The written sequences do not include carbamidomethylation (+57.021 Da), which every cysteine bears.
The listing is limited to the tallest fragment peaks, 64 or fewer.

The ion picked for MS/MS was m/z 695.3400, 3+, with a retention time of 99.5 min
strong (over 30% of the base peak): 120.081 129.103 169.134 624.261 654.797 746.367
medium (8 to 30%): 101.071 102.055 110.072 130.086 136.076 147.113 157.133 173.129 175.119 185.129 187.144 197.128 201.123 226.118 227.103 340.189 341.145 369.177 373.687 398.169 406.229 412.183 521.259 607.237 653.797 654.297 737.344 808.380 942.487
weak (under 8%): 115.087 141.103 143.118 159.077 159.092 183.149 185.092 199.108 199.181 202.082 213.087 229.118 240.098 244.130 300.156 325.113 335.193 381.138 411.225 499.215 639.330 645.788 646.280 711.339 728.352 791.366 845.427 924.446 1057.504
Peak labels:
101.071 immonium Q
102.055 immonium E
129.103 y1-H2O
130.086 y1-NH3
147.113 y1
159.092 y3-H2O²⁺
240.098 b3-CH4SO
300.156 internal-ALD
335.193 y3
341.145 internal-PQD
373.687 y7²⁺
406.229 y4
411.225 internal-APEL
412.183 internal-PQDA
499.215 internal-PQDAS
521.259 y5
639.330 internal-PELALD
728.352 y7-H2O
746.367 y7
845.427 y8
942.487 y9
1057.504 y10
Candidates, best first:
- (+42.01)-M(+15.99)GGEAPELALDPVPQDASTK, probability 0.90
Modified residues: acetylation on the N-terminus and oxidation on M1
Formula: C88H142N22O34S
Calculated monoisotopic mass: 2082.9780 Da
Protein match: Apoptosis regulator BAX (BAX, Q07812)
Residues: 38-57
Taxon: Homo sapiens
Precursor neutral mass: 2082.998 Da
Order taken from the database: M1-L10, P14-Q15, S18-T19

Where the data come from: Sample: Homo sapiens. The sample: material: peripheral blood mononuclear cells; treatment: inflammatory stimulation; extract: cytoplasmic protein fraction; method: Q Exactive, shotgun LC-MS/MS. Enzymatic digestion was performed using trypsin. Fragmentation = HCD.